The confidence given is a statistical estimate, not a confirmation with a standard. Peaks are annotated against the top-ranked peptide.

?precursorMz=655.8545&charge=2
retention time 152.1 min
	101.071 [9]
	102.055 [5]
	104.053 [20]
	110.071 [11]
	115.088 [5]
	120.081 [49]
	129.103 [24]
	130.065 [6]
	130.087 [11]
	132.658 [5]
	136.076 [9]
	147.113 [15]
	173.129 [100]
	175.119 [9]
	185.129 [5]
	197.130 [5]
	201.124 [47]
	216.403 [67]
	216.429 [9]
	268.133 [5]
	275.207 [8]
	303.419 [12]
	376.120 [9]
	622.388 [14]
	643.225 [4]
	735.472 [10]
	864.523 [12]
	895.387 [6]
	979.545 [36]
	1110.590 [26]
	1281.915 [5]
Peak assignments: 147.113 y1, 275.207 y2, 622.388 y5, 735.472 y6, 864.523 y7, 979.545 y8, 1110.590 y9, 201.124 b2, 129.103 y1-H2O, 130.087 y1-NH3, 173.129 a2, 376.120 internal-MDE, 102.055 imm E, 104.053 imm M, 120.081 imm F
Call: SLMDEISFLKK
Reliability: confident, 99%
Molecular formula: C59H99N13O18S
Calculated monoisotopic mass: 1309.6952 Da
Precursor mass error: -0.6 ppm
Matched intensity: 69%
Bond coverage: 7 of 10
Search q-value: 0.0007
Source protein: Neurofilament light polypeptide (NEFL, P07196)
Taxon: Homo sapiens
Measured neutral mass: 1309.694 Da
Specificity: one end was not made by the enzyme
Residues the ladder does not order: S1-L2, S7-L9

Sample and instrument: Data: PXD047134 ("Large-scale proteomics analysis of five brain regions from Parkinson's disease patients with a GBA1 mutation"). The sample was obtained from Homo sapiens. Recorded for this sample: material: brain tissue; clinical group: idiopathic Parkinson's disease. Proteolysis: trypsin. The fragmentation method was HCD, and the measurements were made on Q Exactive HF.